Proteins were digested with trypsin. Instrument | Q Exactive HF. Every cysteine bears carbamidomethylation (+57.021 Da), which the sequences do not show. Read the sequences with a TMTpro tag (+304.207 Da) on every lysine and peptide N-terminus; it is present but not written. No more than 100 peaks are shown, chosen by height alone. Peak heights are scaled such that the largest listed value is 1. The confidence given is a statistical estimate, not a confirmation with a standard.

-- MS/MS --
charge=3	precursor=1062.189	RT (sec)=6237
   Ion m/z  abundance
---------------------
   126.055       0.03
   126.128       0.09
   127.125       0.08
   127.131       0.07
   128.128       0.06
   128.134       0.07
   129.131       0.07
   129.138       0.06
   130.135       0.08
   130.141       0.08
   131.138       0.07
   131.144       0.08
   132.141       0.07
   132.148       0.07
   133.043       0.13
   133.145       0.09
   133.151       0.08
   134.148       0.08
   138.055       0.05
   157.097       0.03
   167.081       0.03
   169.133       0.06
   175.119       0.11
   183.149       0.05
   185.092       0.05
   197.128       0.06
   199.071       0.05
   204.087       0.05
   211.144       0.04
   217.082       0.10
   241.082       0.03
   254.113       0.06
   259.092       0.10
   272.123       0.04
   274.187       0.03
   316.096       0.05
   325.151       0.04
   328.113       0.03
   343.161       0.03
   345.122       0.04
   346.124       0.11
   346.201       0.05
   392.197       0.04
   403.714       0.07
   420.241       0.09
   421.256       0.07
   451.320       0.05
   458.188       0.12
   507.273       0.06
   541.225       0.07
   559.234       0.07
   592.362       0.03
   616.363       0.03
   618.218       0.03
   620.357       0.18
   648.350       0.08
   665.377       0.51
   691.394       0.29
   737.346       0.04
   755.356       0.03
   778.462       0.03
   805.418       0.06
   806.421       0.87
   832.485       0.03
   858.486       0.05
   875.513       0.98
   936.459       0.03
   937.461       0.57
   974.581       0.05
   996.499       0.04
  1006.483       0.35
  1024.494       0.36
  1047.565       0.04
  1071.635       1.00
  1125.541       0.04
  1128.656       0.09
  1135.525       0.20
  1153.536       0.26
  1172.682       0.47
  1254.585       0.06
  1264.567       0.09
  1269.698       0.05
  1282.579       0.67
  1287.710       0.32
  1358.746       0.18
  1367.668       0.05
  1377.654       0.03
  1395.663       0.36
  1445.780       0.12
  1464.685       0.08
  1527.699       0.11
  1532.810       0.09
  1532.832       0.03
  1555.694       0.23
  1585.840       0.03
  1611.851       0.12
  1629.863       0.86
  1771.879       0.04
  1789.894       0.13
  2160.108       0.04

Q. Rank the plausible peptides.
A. DSLADMSEELCPSSADTPVPLPFFVR 99%

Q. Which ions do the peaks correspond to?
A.
1071.635 y9+
875.513 y7+
806.421 b5+
1629.863 y15+
1282.579 b9+
937.461 b6+
665.377 y5+
1172.682 y10+
1024.494 b7+
1395.663 b10+
1006.483 b7-H2O+
1287.710 y11+
691.394 b4+
1153.536 b8+
1555.694 b11+
1135.525 b8-H2O+
620.357 b3+
1358.746 y12+
1789.894 y16+
133.043 Imm-C(cam)
1611.851 y15-H2O+
458.188 internal-PSSAD
1445.780 y13+
1527.699 a11+
175.119 y1+
346.124 internal-SEE
259.092 internal-EE
217.082 internal-SE
420.241 b1+
1532.810 y14+
133.145 tag reporter
1264.567 b9-H2O+
126.128 tag reporter
131.144 tag reporter
133.151 tag reporter
130.135 tag reporter
130.141 tag reporter
134.148 tag reporter
127.125 tag reporter
648.350 y5-NH3+
128.134 tag reporter
132.148 tag reporter
559.234 internal-PSSADT
127.131 tag reporter
421.256 y3+
132.141 tag reporter
129.131 tag reporter
131.138 tag reporter
169.133 internal-PV-CO
254.113 internal-PSS-H2O
1254.585 a9+
129.138 tag reporter
197.128 internal-PV
128.128 tag reporter
507.273 b2+
974.581 y8+
185.092 internal-PS
1269.698 y11-H2O+
199.071 internal-SE-H2O
858.486 y7-NH3+
183.149 internal-PL-CO
1367.668 a10+
1771.879 y16-H2O+
392.197 internal-PFF
996.499 a7+
1125.541 a8+
345.122 internal-CPS
272.123 internal-PSS
211.144 internal-PL
1377.654 b10-H2O+
167.081 internal-PS-H2O
274.187 y2+
592.362 a3+
328.113 internal-SEE-H2O
241.082 internal-EE-H2O
157.097 internal-PS-CO
343.161 internal-PSSA
778.462 y6+